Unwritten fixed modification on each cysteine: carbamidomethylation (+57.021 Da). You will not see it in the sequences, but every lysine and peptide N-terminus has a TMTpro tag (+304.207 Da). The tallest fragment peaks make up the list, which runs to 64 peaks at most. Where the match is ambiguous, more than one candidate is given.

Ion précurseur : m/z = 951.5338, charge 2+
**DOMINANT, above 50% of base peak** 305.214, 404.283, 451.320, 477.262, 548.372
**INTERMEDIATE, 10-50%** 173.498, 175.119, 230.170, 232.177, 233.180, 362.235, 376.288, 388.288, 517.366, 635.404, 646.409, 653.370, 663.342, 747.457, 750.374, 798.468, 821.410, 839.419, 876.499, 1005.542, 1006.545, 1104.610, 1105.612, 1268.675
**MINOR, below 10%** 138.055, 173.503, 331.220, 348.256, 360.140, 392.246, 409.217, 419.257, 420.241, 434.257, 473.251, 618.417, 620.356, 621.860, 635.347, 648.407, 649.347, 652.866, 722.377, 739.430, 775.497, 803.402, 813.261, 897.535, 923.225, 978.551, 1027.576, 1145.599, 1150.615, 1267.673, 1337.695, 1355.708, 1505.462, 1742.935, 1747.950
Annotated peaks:
451.32 y1
548.37 y2
635.40 y3
798.47 y4
897.54 y5
404.28 b1
517.37 b2
646.41 b3
747.46 b4
876.50 b5
1005.54 b6
1104.61 b7
1267.67 b8
376.29 a1
618.42 a3
360.14 internal ETE
305.21 tag ion
Sequence: VLETEEVYSPK
Reliability: near certain, 99%
Could also be: -
Mods: only the fixed ones
Calculated monoisotopic mass: 1901.0643 Da
Error: -5.9 ppm
Bond coverage: 10 of 10
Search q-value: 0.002
Source protein: G protein-coupled receptor kinase 5 (Grk5, Q62833)
Residues: 401-411
Observed mass: 1901.053 Da
Stretches of unproven order: none

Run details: Organism of origin: Rattus norvegicus. Sample details: material: whole brain. Protease used: trypsin. Instrument = Orbitrap Fusion; fragmentation = HCD.